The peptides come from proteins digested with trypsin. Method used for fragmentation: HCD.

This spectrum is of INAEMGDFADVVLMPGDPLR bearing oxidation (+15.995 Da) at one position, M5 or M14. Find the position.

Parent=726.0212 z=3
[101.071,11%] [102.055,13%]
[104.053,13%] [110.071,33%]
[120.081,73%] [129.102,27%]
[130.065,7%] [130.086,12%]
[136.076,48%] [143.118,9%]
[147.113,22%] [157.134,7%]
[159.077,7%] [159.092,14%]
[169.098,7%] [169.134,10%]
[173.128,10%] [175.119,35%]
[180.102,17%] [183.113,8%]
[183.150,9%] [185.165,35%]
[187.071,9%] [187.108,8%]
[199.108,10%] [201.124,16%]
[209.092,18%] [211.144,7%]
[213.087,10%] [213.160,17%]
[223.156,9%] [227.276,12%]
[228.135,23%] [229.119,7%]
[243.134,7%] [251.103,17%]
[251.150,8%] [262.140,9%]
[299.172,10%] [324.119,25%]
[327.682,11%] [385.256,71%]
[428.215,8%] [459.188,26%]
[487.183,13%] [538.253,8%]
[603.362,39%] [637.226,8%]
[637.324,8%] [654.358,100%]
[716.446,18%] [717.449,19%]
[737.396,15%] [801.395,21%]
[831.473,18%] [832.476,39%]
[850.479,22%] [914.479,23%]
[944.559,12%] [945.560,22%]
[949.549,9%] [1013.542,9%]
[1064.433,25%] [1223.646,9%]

Site assignment: M14 (INAEMGDFADVVLM[Oxidation]PGDPLR). The modification must be on M14, not on M5, to fit y8 at 914.479, y9 at 1013.542 and b10 at 1064.433.

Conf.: 99%
Matched peaks:
- 175.12: y1
- 385.26: y3
- 654.36: y6
- 327.68: y6^2
- 801.40: y7
- 914.48: y8
- 1013.54: y9
- 228.14: b2
- 299.17: b3
- 428.22: b4
- 1064.43: b10
- 637.32: y6-NH3
- 737.40: y7-CH4SO
- 850.48: y8-CH4SO
- 949.55: y9-CH4SO
- 102.06: imm E
- 104.05: imm M
- 120.08: imm F